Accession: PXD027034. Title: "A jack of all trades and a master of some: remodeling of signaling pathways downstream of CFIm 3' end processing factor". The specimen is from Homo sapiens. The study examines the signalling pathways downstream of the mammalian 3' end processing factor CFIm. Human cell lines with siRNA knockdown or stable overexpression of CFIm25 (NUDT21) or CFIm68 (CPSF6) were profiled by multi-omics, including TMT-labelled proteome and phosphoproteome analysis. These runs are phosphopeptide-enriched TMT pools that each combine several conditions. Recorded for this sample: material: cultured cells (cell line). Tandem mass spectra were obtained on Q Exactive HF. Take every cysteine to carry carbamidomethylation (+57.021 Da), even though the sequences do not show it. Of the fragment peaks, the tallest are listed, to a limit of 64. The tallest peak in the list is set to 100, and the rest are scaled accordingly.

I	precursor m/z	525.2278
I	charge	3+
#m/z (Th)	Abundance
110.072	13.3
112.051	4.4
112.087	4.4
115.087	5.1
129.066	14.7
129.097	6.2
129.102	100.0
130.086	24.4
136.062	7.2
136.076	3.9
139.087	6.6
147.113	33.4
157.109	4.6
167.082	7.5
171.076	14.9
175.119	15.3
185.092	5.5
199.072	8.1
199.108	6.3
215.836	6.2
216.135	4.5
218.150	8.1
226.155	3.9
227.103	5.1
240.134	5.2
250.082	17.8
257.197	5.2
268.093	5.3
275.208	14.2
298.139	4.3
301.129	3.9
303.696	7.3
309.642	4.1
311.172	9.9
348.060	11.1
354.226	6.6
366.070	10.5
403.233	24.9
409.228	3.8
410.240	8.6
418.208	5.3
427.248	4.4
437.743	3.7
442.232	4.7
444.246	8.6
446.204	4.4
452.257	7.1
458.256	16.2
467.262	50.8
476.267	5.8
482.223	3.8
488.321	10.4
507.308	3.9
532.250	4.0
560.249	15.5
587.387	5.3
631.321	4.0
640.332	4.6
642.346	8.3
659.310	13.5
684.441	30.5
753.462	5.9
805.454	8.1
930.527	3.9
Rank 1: unidentified
Precursor neutral mass: 1572.662 Da